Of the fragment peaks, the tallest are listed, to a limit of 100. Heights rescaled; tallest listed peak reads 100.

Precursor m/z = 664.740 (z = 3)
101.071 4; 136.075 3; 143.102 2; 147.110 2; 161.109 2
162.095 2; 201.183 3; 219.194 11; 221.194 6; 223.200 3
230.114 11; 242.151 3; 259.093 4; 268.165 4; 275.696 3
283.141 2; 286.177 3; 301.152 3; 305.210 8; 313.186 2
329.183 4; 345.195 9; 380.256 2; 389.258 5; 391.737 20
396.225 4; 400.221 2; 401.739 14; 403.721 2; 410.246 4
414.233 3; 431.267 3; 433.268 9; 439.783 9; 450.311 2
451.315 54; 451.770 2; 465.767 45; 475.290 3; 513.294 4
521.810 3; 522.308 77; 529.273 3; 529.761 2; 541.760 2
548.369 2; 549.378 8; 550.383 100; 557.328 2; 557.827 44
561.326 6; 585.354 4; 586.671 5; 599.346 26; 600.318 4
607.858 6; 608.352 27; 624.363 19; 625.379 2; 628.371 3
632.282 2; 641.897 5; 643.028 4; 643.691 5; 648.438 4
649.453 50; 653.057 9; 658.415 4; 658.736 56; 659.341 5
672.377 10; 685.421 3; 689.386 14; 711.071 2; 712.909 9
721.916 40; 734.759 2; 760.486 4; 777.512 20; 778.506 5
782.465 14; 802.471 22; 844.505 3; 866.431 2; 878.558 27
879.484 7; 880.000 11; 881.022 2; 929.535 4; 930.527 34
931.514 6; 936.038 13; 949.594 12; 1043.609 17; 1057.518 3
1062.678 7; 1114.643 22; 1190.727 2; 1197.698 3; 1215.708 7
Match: [iTRAQ8plex]-QQQIQLATQVVK[iTRAQ8plex], 0.99
Modified residues: an iTRAQ 8-plex tag on the N-terminus and an iTRAQ 8-plex tag on K12; Bond coverage: 11 of 11; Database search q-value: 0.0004; Precursor neutral mass: 1991.198 Da; Residues the ladder does not order: none
Labelled peaks:
101.071 imm(Q)
230.114 internal TQ
242.151 internal QI
268.165 internal LAT-H2O
275.696 y2++
283.141 internal ATQ-H2O
286.177 internal LAT
301.152 internal ATQ
305.210 cleaved tag
313.186 internal QLA
329.183 internal TQV
389.258 y4++
414.233 internal QLAT
431.267 y5-NH3++
433.268 b1+
439.783 y5++
451.315 y1+
550.383 y2+
561.326 b2+
649.453 y3+
658.736 precursor-H2O+++
689.386 b3+
760.486 y4-NH3+
777.512 y4+
802.471 b4+
878.558 y5+
930.527 b5+
949.594 y6+
1043.609 b6+
1062.678 y7+
1114.643 b7+
1190.727 y8+
1197.698 b8-H2O+
1215.708 b8+

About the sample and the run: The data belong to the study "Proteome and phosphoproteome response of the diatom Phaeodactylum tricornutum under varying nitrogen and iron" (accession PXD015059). Species of origin: Phaeodactylum tricornutum. Recorded for this sample: material: cells. Peptides were produced with trypsin as the protease. The mass spectrometer used for acquisition was LTQ Orbitrap Velos.